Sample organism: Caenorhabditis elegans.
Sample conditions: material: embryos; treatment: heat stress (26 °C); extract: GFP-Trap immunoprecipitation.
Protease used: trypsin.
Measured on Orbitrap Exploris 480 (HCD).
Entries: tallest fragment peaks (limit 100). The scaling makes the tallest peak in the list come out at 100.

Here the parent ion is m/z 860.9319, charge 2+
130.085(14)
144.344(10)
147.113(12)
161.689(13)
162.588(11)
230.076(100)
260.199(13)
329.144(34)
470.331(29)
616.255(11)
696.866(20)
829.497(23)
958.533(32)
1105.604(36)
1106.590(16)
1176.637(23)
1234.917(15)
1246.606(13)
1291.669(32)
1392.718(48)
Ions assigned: 130.09 = y1-NH3, 147.11 = y1, 230.08 = b2, 260.20 = y2, 329.14 = b3, 470.33 = y4, 616.26 = b6, 696.87 = y12²⁺, 829.50 = y7, 958.53 = y8, 1105.60 = y9, 1176.64 = y10, 1291.67 = y11, 1392.72 = y12
Possible identities: {"DNVTDAFEAC[+57.0215]KPLLK": "99%"}
Mods: carbamidomethylation on C10
Molecular formula: C75H121N19O25S
Bonds covered: 10 of 14
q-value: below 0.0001
From protein: Guanyl-specific ribonuclease pgl-3 (pgl-3, G5EBV6)
Organism: Caenorhabditis elegans
Residues the ladder does not order: D1-N2, A9-K11, P12-L13